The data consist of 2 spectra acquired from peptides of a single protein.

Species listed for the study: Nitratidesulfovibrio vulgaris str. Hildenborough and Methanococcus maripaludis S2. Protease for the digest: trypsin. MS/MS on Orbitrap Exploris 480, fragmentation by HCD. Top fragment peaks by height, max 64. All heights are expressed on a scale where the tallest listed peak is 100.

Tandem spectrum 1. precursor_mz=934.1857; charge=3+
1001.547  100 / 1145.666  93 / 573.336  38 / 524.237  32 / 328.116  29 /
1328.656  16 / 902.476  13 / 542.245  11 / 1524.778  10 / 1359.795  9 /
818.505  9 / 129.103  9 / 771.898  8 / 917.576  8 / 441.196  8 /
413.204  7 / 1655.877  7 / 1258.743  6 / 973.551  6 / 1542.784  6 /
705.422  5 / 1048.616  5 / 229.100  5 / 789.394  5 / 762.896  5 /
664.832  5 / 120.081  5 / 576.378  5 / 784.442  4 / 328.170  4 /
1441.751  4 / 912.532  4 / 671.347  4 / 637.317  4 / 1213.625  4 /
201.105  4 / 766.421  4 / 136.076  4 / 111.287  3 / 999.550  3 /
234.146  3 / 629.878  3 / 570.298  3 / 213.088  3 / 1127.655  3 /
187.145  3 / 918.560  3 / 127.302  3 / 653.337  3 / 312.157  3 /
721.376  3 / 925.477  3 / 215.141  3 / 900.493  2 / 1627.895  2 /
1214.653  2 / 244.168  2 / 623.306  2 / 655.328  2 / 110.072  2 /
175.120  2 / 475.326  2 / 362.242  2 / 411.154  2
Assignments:
234.146 → y2 +SK
362.242 → y3 +K
475.326 → y4 +L
576.378 → y5 +T
705.422 → y6 +E
818.505 → y7 +L
917.576 → y8 +V
1048.616 → y9 +M
1145.666 → y10 +P
573.336 → y10 2+
1258.743 → y11 +I
629.878 → y11 2+
1359.795 → y12 +T
900.493 → y16 2+
789.394 → b7
902.476 → b8 +L
1001.547 → b9 +V
1213.625 → b11 +PD
1328.656 → b12 +D
664.832 → b12 2+
1441.751 → b13 +I
721.376 → b13 2+
1542.784 → b14 +T
771.898 → b14 2+
1655.877 → b15 +I
129.103 → y1-H2O
1127.655 → y10-H2O
201.105 → b2-H2O
1524.778 → b14-H2O
762.896 → b14-H2O 2+
973.551 → a9
187.145 → int IT-CO
213.088 → int PD
215.141 → int IT
229.100 → int PM
312.157 → int VPD
328.116 → int PDD
328.170 → int PMV
542.245 → int PDDIT
570.298 → int PMVLE
671.347 → int PMVLET
120.081 → F immonium
Likeliest peptide: AFIERGDLVPDDITIPMVLETLKSK
Confidence: very strong
Alternative assignments: none

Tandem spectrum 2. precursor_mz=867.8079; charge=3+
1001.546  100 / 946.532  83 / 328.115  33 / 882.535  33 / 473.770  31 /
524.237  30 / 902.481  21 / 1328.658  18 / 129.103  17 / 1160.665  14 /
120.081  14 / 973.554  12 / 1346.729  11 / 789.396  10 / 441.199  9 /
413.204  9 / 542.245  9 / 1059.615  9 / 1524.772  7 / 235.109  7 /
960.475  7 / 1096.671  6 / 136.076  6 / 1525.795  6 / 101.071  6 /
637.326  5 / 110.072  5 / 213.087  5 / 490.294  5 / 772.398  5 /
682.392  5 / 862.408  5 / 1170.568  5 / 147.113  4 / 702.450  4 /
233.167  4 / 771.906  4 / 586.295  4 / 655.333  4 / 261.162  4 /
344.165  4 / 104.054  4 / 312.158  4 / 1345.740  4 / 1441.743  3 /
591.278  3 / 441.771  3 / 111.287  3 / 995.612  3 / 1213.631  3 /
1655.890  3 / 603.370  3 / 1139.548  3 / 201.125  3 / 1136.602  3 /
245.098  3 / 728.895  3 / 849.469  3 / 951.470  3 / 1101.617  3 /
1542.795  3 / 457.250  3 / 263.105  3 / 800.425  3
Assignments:
147.113 → y1 +K
490.294 → y4 +ETL
603.370 → y5 +L
702.450 → y6 +V
849.469 → y7 +M(ox)
946.532 → y8 +P
473.770 → y8 2+
1059.615 → y9 +I
1160.665 → y10 +T
789.396 → b7
902.481 → b8 +L
1001.546 → b9 +V
1213.631 → b11 +PD
1328.658 → b12 +D
1441.743 → b13 +I
1542.795 → b14 +T
771.906 → b14 2+
1655.890 → b15 +I
129.103 → y1-H2O
882.535 → y8-CH4SO
441.771 → y8-CH4SO 2+
1096.671 → y10-CH4SO
1524.772 → b14-H2O
973.554 → a9
213.087 → int PD
233.167 → int FI-CO
245.098 → int PM(ox)
261.162 → int FI
312.158 → int VPD
328.115 → int PDD
344.165 → int PM(ox)V
441.199 → int PDDI
457.250 → int IPM(ox)V
586.295 → int PM(ox)VLE
655.333 → int PDDITI
104.054 → M immonium
120.081 → F immonium
Likeliest peptide: AFIERGDLVPDDITIPM(ox)VLETLK
Confidence: very strong
Alternative assignments: none

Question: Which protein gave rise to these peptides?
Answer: Adenylate kinase (adk, Q72AR0, Nitratidesulfovibrio vulgaris).

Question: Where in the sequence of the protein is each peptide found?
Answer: AFIERGDLVPDDITIPMVLETLK (51-73), AFIERGDLVPDDITIPMVLETLKSK (51-75).

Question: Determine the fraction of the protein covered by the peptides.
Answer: Together they cover 25 out of 223 residues (11%).